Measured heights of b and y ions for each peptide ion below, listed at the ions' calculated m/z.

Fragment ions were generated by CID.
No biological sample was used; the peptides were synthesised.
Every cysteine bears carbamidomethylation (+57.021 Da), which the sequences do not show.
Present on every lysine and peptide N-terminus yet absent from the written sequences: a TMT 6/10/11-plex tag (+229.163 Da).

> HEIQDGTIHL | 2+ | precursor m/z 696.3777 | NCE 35
- 269.161,24 (y2)
- 367.229,4 (b1)
- 382.245,3 (y3)
- 426.724,4 (b5^2)
- 455.235,2 (b6^2)
- 483.293,2 (y4)
- 496.272,33 (b2)
- 505.759,5 (b7^2)
- 540.314,23 (y5)
- 562.301,3 (b8^2)
- 609.356,9 (b3)
- 630.830,100 (b9^2)
- 655.341,4 (y6)
- 737.414,7 (b4)
- 783.400,1 (y7)
- 852.441,45 (b5)
- 896.484,5 (y8)
- 909.463,3 (b6)
- 1010.510,15 (b7)
- 1025.526,3 (y9)
- 1123.594,65 (b8)

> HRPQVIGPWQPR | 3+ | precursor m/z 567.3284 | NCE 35
- 262.169,3 (b2^2)
- 272.172,6 (y2)
- 310.695,3 (b3^2)
- 342.185,6 (y5^2)
- 367.229,3 (b1)
- 374.724,9 (b4^2)
- 400.230,3 (y3)
- 424.259,3 (b5^2)
- 480.801,16 (b6^2)
- 509.311,22 (b7^2)
- 523.330,22 (b2)
- 540.801,78 (y9^2)
- 557.838,41 (b8^2)
- 589.327,6 (y10^2)
- 620.383,100 (b3)
- 650.877,22 (b9^2)
- 667.378,12 (y11^2)
- 683.362,9 (y5)
- 714.907,50 (b10^2)
- 740.384,22 (y6)
- 748.442,6 (b4)
- 763.433,16 (b11^2)
- 853.468,6 (y7)

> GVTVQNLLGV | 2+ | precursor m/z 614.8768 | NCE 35
- 288.192,30 (y3)
- 386.260,10 (b2)
- 515.319,20 (y5)
- 586.376,40 (b4)
- 643.377,20 (y6)
- 714.435,20 (b5)
- 828.478,20 (b6)
- 843.493,20 (y8)
- 941.562,100 (b7)
- 942.562,40 (y9)

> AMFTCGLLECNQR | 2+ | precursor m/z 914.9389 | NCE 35
- 301.207,42 (b1)
- 303.178,4 (y2)
- 417.220,6 (y3)
- 432.248,63 (b2)
- 577.251,89 (y4)
- 579.316,59 (b3)
- 680.364,37 (b4)
- 699.319,1 (y11^2)
- 706.294,55 (y5)
- 764.839,3 (y12^2)
- 819.378,59 (y6)
- 840.395,35 (b5)
- 897.416,77 (b6)
- 932.462,14 (y7)
- 989.483,70 (y8)
- 1010.500,99 (b7)
- 1123.584,82 (b8)
- 1149.514,68 (y9)
- 1250.562,100 (y10)
- 1252.627,93 (b9)
- 1397.630,69 (y11)
- 1412.657,13 (b10)
- 1526.700,10 (b11)
- 1528.671,69 (y12)
- 1654.759,21 (b12)

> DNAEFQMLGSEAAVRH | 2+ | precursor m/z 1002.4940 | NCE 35
- 345.197,3 (b1)
- 459.240,2 (b2)
- 530.277,2 (b3)
- 553.320,3 (y5)
- 659.320,7 (b4)
- 769.395,2 (y7)
- 806.388,4 (b5)
- 826.417,6 (y8)
- 924.959,31 (b15^2)
- 934.447,100 (b6)
- 939.501,4 (y9)
- 1065.487,6 (b7)
- 1070.541,4 (y10)
- 1178.571,6 (b8)
- 1198.600,3 (y11)
- 1235.593,2 (b9)
- 1345.668,6 (y12)
- 1451.667,3 (b11)
- 1474.711,2 (y13)
- 1522.704,2 (b12)
- 1545.748,1 (y14)
- 1593.742,2 (b13)
- 1659.791,3 (y15)
- 1692.810,2 (b14)
- 1848.911,2 (b15)

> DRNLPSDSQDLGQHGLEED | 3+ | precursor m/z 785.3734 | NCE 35
- 308.174,3 (b3^2)
- 345.197,4 (b1)
- 364.716,3 (b4^2)
- 456.759,1 (b6^2)
- 505.214,3 (y4)
- 514.272,53 (b7^2)
- 557.788,3 (b8^2)
- 562.235,3 (y5)
- 621.817,6 (b9^2)
- 664.292,8 (y12^2)
- 679.331,100 (b10^2)
- 699.294,20 (y6)
- 728.425,8 (b4)
- 735.873,28 (b11^2)
- 764.384,25 (b12^2)
- 765.321,4 (y14^2)
- 827.353,18 (y7)
- 828.413,73 (b13^2)
- 870.390,1 (y16^2)
- 884.374,9 (y8)
- 896.942,30 (b14^2)
- 912.510,3 (b6)
- 925.453,11 (b15^2)
- 981.995,8 (b16^2)
- 997.458,19 (y9)
- 1005.462,16 (y18^2)
- 1027.537,5 (b7)
- 1046.516,6 (b17^2)
- 1112.485,3 (y10)
- 1327.576,10 (y12)

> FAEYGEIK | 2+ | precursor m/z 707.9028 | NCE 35
- 376.276,53 (y1)
- 377.239,40 (b1)
- 448.276,32 (b2)
- 489.360,69 (y2)
- 577.318,100 (b3)
- 618.402,15 (y3)
- 675.424,78 (y4)
- 740.382,34 (b4)
- 797.403,14 (b5)
- 838.487,90 (y5)
- 926.446,77 (b6)
- 967.530,44 (y6)
- 1038.567,68 (y7)
- 1039.530,64 (b7)

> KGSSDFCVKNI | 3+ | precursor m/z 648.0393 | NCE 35
- 294.218,2 (b1^2)
- 322.728,2 (b2^2)
- 366.244,4 (b3^2)
- 409.760,4 (b4^2)
- 431.755,6 (y5^2)
- 467.274,100 (b5^2)
- 540.808,10 (b6^2)
- 587.428,4 (b1)
- 603.403,24 (y3)
- 606.318,6 (y8^2)
- 620.823,40 (b7^2)
- 670.358,12 (b8^2)
- 678.345,2 (y10^2)
- 702.471,12 (y4)
- 818.514,2 (b4)
- 848.987,10 (b9^2)
- 862.502,12 (y5)
- 906.008,2 (b10^2)
- 933.541,8 (b5)
- 1009.570,32 (y6)
- 1124.597,2 (y7)

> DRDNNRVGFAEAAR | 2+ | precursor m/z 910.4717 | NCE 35
- 317.193,7 (y3)
- 602.813,13 (y11^2)
- 616.325,13 (b3)
- 660.326,13 (y12^2)
- 721.363,27 (y7)
- 730.368,20 (b4)
- 738.377,73 (y13^2)
- 752.379,27 (b11^2)
- 787.897,13 (b12^2)
- 820.431,20 (y8)
- 823.416,100 (b13^2)
- 844.411,80 (b5)
- 976.532,13 (y9)
- 1204.618,20 (y11)

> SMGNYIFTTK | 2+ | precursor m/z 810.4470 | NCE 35
- 317.202,6 (b1)
- 376.276,100 (y1)
- 419.765,3 (y5^2)
- 448.243,7 (b2)
- 477.323,18 (y2)
- 501.297,2 (y6^2)
- 505.264,5 (b3)
- 558.319,1 (y7^2)
- 578.371,18 (y3)
- 586.829,6 (y8^2)
- 619.307,18 (b4)
- 652.350,3 (y9^2)
- 725.440,45 (y4)
- 782.370,80 (b5)
- 838.524,23 (y5)
- 895.455,31 (b6)
- 1001.587,9 (y6)
- 1042.523,18 (b7)
- 1115.630,7 (y7)
- 1143.571,14 (b8)
- 1172.651,18 (y8)
- 1244.618,80 (b9)
- 1303.692,8 (y9)

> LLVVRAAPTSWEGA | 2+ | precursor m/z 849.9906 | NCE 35
- 343.254,13 (b1)
- 456.338,12 (b2)
- 462.198,1 (y4)
- 476.829,2 (b7^2)
- 525.355,3 (b8^2)
- 549.230,1 (y5)
- 555.407,12 (b3)
- 572.791,2 (y11^2)
- 575.879,5 (b9^2)
- 619.395,15 (b10^2)
- 622.325,2 (y12^2)
- 650.278,2 (y6)
- 654.475,8 (b4)
- 678.867,2 (y13^2)
- 712.435,33 (b11^2)
- 747.331,23 (y7)
- 776.956,100 (b12^2)
- 805.467,59 (b13^2)
- 810.576,13 (b5)
- 818.368,53 (y8)
- 881.613,6 (b6)
- 889.405,1 (y9)
- 952.651,43 (b7)
- 1045.506,7 (y10)
- 1049.703,1 (b8)
- 1144.575,13 (y11)
- 1150.751,6 (b9)
- 1237.783,8 (b10)
- 1243.643,14 (y12)
- 1356.727,20 (y13)
- 1423.862,6 (b11)